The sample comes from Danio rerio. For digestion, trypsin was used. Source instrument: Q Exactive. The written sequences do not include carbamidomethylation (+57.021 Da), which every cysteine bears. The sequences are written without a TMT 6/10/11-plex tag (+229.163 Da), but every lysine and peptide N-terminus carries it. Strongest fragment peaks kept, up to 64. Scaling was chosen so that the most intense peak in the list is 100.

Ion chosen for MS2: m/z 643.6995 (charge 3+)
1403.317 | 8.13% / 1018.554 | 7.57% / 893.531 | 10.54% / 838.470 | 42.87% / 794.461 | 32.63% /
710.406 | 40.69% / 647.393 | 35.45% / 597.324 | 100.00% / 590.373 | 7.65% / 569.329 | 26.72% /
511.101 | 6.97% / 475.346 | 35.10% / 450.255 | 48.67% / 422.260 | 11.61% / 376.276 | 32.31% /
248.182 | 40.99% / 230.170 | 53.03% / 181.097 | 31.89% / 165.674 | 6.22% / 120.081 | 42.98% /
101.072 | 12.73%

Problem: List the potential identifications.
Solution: GYFIQPTVFGDVK
Estimated confidence: very strong, 99%

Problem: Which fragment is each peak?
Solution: 376.276 = y1+, 475.346 = y2+, 590.373 = y3+, 647.393 = y4+, 794.461 = y5+, 893.531 = y6+, 450.255 = b2+, 597.324 = b3+, 710.406 = b4+, 838.470 = b5+, 1018.554 = b7-H2O+, 422.260 = a2+, 569.329 = a3+, 101.072 = imm(Q), 120.081 = imm(F), 230.170 = cleaved tag

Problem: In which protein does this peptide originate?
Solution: aldehyde dehydrogenase (NAD(+)) (aldh2.1, Q7SXU3), residues 394 to 406; it is shared, with other genes numbering 1.

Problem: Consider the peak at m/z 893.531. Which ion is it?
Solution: Ion: y6+. m/z: 893.531. Corresponds to the last 6 residues (VFGDVK), charge 1+.

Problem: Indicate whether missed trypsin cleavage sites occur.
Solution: None present.